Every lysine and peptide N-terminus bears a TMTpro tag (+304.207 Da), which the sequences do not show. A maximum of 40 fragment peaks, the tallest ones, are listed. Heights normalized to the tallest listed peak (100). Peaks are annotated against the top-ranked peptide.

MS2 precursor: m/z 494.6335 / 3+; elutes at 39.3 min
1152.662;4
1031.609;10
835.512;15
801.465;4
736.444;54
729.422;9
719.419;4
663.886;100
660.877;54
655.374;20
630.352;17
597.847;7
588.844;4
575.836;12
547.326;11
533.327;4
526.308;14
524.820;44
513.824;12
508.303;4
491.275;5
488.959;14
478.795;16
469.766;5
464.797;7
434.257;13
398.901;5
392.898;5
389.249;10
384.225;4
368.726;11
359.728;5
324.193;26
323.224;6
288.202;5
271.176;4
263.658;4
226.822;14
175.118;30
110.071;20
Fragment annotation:
y1+ 175.118
y2+ 288.202
y3+ 389.249
y4+ 526.308
y4++ 263.658
y6+ 736.444
y6++ 368.726
y7+ 835.512
y9++ 524.820
b1+ 434.257
b2+ 491.275
b3++ 324.193
b6++ 478.795
b7++ 547.326
b8++ 597.847
y2-NH3+ 271.176
y6-NH3+ 719.419
y9-NH3+ 1031.609
b3-NH3+ 630.352
b4-NH3+ 729.422
b8-H2O++ 588.844
p-NH3+++ 488.959
imm H 110.071
Proposed peptides:
#1 EGRVPLHTLR [0.99]
Modified residues: only the fixed ones
Calculated monoisotopic mass: 1480.8799 Da
Explained intensity: 57%
Cleavages seen: 8 of 9
Order taken from the database: P5-L6

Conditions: Digestion was done with trypsin. Analysis was carried out on Orbitrap Fusion Lumos.